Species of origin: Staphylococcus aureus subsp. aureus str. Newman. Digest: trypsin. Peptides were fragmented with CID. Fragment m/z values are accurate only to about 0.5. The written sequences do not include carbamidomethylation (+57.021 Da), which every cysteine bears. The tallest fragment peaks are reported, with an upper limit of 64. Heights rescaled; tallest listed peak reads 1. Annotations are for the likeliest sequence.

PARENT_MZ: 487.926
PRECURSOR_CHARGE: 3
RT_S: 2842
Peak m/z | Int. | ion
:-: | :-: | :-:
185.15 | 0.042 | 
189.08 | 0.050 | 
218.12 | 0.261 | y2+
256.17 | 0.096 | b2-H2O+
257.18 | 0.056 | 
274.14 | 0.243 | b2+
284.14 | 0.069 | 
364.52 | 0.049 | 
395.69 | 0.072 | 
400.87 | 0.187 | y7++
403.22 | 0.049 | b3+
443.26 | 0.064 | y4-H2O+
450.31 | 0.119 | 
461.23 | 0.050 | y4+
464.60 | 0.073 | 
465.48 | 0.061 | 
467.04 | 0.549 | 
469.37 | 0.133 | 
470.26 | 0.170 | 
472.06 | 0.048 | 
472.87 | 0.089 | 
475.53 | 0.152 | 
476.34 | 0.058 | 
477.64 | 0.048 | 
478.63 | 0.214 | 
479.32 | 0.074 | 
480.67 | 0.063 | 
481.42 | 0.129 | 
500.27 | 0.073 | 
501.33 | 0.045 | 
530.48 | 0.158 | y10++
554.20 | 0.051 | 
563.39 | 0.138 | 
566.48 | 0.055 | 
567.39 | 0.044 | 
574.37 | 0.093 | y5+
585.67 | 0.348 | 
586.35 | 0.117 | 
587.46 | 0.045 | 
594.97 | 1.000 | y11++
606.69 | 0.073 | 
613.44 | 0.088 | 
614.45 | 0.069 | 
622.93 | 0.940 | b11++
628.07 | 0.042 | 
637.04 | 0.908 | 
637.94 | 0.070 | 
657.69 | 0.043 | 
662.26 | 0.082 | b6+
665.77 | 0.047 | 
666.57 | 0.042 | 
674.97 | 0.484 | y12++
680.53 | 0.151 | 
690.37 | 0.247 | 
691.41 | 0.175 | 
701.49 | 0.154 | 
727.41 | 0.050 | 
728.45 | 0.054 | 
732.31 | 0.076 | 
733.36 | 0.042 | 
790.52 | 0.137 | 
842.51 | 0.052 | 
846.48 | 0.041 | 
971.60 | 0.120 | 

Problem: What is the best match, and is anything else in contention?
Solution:
  LCESGDIIIKDAK, probability 99%

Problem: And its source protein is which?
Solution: Diaminopimelate decarboxylase (lysA, A0A0H3KCP4), residues 348 to 360.